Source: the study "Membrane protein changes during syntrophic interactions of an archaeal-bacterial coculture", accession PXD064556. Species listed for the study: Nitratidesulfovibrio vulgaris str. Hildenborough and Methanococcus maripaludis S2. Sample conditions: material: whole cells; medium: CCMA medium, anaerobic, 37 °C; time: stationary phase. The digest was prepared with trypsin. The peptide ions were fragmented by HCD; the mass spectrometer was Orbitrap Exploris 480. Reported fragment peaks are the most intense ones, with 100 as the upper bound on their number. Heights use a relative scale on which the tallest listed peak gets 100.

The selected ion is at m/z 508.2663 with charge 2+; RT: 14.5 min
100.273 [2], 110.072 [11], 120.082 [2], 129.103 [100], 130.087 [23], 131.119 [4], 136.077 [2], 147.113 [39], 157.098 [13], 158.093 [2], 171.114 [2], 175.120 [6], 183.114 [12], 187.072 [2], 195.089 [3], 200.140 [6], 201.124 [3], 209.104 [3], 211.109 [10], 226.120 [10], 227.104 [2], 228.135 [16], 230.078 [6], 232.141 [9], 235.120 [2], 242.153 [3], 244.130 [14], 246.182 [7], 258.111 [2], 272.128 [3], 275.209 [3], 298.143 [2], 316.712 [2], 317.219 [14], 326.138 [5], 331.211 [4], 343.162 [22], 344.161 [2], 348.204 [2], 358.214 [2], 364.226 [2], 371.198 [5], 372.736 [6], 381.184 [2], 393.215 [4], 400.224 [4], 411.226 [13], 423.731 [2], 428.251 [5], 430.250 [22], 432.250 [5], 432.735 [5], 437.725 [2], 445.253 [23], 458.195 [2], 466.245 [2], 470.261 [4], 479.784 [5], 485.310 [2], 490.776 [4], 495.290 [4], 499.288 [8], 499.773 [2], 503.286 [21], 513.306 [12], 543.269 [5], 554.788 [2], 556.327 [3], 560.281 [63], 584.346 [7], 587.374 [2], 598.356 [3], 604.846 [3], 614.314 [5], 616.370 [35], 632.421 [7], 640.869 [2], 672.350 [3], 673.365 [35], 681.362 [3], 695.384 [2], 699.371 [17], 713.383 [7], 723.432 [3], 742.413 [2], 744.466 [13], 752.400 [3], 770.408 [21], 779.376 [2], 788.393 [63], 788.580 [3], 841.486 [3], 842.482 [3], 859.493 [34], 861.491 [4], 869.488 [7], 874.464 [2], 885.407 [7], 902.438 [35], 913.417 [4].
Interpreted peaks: 175.120 [y1 +R], 232.141 [y2 +G], 331.211 [y3 +V], 445.253 [y4 +N], 560.281 [y5 +D], 673.365 [y6 +I], 788.393 [y7 +D], 902.438 [y8 +N], 228.135 [b2 +LN], 343.162 [b3 +D], 158.093 [y1-NH3], 272.128 [y5-NH3(2+)], 885.407 [y8-NH3], 211.109 [b2-NH3], 326.138 [b3-NH3], 200.140 [a2]
Top candidate: LNDIDNVGR
Certainty: confident, 99%
Molecular formula: C41H70N14O16; Monoisotopic mass: 1014.5094 Da; Explained intensity: 32%; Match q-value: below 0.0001; From protein: Alanine--tRNA ligase (alaS, P61710); Organism: Methanococcus maripaludis